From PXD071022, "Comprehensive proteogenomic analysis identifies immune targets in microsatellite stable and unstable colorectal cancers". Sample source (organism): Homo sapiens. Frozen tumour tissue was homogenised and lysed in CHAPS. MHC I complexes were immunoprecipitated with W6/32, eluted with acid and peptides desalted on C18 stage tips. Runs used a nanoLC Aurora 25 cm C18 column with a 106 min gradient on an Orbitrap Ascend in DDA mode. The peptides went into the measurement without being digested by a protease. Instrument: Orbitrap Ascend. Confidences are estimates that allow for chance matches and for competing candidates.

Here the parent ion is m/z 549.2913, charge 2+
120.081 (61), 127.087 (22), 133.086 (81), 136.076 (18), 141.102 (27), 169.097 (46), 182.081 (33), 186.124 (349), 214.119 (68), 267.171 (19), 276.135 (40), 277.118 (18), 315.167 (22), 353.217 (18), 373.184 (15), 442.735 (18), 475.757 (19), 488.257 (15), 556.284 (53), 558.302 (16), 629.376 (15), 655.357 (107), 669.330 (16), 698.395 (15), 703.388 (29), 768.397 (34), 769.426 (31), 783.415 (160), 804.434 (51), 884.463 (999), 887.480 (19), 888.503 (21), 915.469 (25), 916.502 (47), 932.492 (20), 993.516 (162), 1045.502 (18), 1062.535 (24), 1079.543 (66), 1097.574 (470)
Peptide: NVTQVRAFY - 0.99
Formula: C50H76N14O14 | Calculated monoisotopic mass: 1096.5665 Da | Precursor error: +1.4 ppm | Explained intensity: 75% | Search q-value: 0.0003 | Observed mass: 1096.568 Da | Stretches of unproven order: N1-V2
Peak labels:
y7	884.463
prec	1097.574
a2	186.124
y6	783.415
y5	655.357
b2	214.119
Imm-F	120.081
y4	556.284
b8	916.502
y1	182.081
b7	769.426
b3	315.167
a8	888.503
Imm-Y	136.076
y7^2+	442.735
b6	698.395